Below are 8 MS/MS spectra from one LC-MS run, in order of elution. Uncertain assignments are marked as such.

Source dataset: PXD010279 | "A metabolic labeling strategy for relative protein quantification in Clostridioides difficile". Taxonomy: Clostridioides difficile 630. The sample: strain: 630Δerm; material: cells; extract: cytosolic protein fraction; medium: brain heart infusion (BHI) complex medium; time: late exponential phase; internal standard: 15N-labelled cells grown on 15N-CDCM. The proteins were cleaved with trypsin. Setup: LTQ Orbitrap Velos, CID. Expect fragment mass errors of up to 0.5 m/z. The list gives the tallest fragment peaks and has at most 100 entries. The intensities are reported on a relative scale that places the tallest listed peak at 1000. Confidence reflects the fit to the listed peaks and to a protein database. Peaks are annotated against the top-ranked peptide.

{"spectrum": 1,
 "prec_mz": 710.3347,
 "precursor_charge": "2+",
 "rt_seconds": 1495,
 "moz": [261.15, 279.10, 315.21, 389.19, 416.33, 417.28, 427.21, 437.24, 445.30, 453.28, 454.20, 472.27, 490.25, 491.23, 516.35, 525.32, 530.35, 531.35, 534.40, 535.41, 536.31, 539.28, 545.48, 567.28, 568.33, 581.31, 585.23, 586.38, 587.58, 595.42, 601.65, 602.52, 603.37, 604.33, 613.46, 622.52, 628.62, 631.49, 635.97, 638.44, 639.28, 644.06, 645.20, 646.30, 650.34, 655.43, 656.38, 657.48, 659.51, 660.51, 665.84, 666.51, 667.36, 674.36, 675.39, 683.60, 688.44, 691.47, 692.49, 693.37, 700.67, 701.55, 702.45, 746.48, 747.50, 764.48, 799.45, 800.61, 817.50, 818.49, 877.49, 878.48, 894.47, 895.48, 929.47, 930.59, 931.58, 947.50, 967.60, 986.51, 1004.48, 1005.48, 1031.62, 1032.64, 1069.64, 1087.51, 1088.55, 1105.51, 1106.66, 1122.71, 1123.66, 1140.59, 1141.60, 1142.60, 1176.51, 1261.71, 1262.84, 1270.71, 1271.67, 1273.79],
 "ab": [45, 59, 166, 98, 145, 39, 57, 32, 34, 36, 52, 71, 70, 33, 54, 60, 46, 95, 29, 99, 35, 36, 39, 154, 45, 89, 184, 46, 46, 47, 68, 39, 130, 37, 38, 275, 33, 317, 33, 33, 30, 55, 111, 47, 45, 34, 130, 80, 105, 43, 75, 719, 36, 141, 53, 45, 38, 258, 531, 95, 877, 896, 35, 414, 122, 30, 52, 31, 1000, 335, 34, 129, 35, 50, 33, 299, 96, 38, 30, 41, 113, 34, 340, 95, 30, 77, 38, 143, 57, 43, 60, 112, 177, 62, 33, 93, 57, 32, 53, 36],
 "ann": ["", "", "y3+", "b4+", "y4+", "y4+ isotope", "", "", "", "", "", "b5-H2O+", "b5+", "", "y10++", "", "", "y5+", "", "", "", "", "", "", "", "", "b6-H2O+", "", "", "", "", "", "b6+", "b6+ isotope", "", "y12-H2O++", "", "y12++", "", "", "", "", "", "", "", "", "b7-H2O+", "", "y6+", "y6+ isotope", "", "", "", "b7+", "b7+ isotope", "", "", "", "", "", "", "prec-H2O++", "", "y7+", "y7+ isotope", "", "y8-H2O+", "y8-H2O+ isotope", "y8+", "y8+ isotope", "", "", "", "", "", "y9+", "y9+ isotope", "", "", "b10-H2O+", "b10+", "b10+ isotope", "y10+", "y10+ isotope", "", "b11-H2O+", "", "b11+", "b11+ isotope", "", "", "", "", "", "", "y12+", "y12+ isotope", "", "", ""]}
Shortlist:
1. SAN(deam)DTIASQDTPAK - 98%

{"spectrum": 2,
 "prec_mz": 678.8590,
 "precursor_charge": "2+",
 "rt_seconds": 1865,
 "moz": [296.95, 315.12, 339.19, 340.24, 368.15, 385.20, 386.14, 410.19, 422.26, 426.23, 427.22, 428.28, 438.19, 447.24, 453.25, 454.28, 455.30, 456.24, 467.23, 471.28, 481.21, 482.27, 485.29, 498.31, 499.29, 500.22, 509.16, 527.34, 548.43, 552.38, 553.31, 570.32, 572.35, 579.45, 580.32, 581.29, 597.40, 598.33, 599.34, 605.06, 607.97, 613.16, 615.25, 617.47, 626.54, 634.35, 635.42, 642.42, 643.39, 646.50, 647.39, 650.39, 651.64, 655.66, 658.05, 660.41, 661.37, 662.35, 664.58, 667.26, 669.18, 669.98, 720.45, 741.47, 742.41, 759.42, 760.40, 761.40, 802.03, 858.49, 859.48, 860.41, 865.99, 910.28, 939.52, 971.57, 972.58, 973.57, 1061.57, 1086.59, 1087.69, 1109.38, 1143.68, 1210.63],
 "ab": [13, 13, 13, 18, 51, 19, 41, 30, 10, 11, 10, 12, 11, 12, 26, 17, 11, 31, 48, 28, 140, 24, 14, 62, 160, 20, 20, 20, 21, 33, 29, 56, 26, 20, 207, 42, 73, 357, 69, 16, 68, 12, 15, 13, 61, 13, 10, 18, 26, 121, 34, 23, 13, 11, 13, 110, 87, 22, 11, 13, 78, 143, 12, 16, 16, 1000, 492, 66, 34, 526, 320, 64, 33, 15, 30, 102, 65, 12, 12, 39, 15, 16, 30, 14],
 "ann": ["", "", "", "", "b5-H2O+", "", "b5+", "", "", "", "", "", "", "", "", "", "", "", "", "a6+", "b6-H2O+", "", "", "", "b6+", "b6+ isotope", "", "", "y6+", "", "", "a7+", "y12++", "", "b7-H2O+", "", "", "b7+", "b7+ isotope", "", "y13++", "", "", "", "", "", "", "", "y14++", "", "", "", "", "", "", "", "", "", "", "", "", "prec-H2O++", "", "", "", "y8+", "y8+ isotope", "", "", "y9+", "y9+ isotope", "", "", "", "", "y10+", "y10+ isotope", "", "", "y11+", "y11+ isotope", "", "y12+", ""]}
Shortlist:
1. AAAGN(deam)IVPNTTGAAK - 98%

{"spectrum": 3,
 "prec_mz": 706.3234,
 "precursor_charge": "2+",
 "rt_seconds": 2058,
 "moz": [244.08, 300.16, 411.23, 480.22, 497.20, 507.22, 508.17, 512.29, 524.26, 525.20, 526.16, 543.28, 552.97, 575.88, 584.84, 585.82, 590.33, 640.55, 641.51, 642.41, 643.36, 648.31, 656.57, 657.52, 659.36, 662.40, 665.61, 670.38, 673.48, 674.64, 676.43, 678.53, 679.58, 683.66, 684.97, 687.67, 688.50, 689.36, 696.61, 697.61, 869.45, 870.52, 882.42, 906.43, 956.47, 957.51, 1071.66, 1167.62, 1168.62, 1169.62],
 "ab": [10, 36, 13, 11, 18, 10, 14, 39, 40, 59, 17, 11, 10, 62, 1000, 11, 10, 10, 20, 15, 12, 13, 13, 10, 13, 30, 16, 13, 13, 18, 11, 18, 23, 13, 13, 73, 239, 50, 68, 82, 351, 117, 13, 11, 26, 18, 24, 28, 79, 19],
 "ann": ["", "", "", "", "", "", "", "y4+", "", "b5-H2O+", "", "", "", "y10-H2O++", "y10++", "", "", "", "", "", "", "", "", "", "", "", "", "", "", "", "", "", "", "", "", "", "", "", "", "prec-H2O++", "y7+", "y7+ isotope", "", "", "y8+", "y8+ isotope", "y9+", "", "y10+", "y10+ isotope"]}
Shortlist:
1. ENPN(deam)SPLM(ox)TTYK - 90%

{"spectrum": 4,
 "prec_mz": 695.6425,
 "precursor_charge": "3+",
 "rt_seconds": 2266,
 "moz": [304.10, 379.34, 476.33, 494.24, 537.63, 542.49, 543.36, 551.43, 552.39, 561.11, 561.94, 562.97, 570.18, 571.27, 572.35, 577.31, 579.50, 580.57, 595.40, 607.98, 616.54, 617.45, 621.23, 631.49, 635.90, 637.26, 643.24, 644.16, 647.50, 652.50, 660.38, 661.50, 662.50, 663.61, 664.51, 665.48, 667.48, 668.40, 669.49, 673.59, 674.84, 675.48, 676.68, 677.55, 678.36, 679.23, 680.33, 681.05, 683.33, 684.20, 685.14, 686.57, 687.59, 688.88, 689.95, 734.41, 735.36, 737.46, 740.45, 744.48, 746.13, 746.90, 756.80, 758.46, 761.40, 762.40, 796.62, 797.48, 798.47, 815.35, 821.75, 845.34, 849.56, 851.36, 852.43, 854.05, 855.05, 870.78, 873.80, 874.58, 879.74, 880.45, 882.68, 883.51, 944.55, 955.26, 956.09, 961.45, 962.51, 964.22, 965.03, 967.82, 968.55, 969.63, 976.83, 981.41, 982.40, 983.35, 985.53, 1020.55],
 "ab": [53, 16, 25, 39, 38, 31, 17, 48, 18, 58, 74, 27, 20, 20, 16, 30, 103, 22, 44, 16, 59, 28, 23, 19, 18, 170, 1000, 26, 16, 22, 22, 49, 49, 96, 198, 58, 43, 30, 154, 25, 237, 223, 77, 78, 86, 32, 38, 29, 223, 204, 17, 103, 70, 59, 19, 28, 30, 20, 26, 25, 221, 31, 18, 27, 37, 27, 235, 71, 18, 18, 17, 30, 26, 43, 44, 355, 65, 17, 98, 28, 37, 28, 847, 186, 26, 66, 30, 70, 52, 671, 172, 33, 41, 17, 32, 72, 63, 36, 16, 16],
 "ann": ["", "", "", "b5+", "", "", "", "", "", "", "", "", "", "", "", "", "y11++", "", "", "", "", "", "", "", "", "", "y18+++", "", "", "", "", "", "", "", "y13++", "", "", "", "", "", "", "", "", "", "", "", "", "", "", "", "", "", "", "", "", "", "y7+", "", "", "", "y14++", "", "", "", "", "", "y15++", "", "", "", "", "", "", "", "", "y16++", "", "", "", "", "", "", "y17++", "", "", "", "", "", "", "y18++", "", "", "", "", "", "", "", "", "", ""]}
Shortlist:
1. GTYGDTYGIHGNNN(deam)ESSIGK - 35%
2. GTYGDTYGIHGNN(deam)NESSIGK - 25%
3. GTYGDTYGIHGN(deam)NNESSIGK - 10%
Localization is not certain.

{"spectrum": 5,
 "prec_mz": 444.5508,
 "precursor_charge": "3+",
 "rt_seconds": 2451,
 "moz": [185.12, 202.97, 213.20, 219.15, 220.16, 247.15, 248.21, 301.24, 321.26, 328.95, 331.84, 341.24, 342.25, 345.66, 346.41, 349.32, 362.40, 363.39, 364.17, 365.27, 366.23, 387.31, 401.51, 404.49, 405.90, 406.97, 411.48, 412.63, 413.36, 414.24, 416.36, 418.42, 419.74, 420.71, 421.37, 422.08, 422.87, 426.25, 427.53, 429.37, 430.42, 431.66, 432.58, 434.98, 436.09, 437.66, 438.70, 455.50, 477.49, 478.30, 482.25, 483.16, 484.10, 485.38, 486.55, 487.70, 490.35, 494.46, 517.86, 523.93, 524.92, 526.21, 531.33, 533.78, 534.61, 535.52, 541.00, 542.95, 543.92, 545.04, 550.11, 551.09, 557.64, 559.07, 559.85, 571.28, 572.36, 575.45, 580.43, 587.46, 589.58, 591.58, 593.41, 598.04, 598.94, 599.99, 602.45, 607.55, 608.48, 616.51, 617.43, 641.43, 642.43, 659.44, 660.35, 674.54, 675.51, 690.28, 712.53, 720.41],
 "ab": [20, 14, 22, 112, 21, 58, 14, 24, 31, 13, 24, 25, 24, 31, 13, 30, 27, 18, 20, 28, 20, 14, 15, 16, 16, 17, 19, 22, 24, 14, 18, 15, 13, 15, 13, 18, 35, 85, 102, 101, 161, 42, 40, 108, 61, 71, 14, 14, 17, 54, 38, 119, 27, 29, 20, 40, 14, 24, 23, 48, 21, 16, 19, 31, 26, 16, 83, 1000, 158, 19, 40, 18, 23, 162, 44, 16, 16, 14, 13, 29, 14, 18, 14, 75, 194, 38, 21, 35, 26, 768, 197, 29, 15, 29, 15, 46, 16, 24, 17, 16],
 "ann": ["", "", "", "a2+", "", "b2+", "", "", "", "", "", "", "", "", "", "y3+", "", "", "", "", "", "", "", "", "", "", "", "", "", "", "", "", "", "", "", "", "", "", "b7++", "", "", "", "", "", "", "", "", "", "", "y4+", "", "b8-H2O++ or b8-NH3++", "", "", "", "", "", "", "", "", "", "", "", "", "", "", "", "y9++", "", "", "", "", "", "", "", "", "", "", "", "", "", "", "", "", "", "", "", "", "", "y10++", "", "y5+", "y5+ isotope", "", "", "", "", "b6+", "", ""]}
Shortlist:
1. VFDKEAYEMAK with an M+1 precursor - 99%

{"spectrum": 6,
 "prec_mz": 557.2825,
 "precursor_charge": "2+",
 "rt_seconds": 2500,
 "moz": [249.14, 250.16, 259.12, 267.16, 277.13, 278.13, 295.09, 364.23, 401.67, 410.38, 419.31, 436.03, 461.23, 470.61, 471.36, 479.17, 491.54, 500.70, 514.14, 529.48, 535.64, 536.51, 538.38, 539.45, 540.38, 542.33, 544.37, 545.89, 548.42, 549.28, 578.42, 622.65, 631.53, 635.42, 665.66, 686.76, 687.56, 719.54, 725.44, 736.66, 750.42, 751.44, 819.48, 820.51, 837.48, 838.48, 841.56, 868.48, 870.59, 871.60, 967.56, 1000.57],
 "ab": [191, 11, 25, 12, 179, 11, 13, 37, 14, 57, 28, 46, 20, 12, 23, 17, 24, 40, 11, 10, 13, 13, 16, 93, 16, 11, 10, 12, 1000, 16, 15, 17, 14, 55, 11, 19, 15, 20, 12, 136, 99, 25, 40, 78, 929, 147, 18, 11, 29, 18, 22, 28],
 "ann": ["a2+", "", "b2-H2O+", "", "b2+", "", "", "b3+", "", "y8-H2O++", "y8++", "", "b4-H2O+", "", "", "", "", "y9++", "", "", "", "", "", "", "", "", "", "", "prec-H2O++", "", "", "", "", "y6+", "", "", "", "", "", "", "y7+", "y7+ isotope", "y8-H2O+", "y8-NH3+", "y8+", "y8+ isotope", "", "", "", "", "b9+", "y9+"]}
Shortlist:
1. LYSN(deam)GFNAVK - 99%

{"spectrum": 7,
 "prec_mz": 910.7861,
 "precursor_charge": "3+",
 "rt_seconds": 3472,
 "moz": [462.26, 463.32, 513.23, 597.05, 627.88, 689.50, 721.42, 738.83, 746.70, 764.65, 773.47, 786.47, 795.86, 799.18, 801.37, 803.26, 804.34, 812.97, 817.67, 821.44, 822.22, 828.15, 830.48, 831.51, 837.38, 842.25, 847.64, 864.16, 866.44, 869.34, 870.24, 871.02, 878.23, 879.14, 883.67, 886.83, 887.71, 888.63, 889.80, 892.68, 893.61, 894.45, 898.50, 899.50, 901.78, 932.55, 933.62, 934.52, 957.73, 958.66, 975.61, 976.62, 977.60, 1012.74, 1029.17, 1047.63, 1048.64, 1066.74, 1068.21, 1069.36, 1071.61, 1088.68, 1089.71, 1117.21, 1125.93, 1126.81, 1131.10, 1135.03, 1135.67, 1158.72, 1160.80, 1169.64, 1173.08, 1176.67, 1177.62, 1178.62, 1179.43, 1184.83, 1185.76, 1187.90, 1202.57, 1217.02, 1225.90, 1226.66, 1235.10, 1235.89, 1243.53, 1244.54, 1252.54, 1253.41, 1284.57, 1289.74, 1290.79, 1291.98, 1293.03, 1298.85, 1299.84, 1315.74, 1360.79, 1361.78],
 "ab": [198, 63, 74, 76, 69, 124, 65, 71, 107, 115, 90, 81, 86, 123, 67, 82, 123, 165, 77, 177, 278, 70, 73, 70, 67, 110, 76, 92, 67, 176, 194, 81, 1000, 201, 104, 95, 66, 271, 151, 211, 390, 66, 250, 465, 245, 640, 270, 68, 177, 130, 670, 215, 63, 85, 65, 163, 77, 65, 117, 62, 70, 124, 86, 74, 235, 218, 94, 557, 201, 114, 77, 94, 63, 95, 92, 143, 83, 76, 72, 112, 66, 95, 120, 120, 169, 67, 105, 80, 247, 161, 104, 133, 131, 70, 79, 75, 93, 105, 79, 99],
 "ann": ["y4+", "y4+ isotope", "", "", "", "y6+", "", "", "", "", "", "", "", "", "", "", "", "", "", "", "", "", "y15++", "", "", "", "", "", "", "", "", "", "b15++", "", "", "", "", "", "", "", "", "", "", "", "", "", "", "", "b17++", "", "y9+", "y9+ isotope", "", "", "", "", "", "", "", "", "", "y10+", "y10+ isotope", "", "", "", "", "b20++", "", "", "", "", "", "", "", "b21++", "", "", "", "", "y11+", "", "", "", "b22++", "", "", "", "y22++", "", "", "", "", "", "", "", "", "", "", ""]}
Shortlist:
1. IIEIEKDDDLN(deam)DNNLGTQNISLDK - 40%
2. IIEIEKDDDLNDN(deam)NLGTQNISLDK - 30%
3. IIEIEKDDDLNDNNLGTQNISLDK with an M+1 precursor - 15%
4. IIEIEKDDDLNDNN(deam)LGTQNISLDK - 5%

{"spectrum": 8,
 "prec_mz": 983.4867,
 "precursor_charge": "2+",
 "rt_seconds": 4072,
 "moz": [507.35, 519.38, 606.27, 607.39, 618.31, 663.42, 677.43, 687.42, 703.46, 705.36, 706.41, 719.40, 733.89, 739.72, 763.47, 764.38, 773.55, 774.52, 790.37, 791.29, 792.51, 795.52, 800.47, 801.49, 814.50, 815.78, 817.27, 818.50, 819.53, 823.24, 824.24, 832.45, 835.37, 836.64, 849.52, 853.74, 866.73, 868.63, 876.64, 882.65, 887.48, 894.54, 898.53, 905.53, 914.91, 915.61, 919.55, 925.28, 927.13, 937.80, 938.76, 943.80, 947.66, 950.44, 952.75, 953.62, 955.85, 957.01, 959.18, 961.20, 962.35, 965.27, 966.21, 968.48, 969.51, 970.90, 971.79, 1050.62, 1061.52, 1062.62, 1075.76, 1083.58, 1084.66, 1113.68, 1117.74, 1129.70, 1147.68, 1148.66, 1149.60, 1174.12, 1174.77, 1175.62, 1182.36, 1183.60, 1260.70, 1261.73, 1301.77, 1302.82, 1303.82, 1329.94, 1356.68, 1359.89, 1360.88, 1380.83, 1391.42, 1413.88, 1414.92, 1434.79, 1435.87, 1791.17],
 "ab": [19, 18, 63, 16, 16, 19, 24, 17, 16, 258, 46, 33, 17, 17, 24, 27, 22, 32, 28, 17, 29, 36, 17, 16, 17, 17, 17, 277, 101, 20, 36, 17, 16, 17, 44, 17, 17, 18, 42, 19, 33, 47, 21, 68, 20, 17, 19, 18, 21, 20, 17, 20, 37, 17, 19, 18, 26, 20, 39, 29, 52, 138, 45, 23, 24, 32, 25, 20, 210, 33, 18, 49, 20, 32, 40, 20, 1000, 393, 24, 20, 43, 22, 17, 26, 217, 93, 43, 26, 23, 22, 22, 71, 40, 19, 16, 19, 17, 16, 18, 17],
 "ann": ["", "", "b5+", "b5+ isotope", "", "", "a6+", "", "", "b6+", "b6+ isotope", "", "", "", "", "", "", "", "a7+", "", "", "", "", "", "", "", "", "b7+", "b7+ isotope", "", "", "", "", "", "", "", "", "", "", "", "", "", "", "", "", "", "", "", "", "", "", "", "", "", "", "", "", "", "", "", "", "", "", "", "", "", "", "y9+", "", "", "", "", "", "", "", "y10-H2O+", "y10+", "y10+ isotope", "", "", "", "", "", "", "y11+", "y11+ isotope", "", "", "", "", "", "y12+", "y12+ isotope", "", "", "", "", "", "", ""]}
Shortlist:
1. DYIDVVIPGM(ox)ESVEQVR with an M+1 precursor - 98%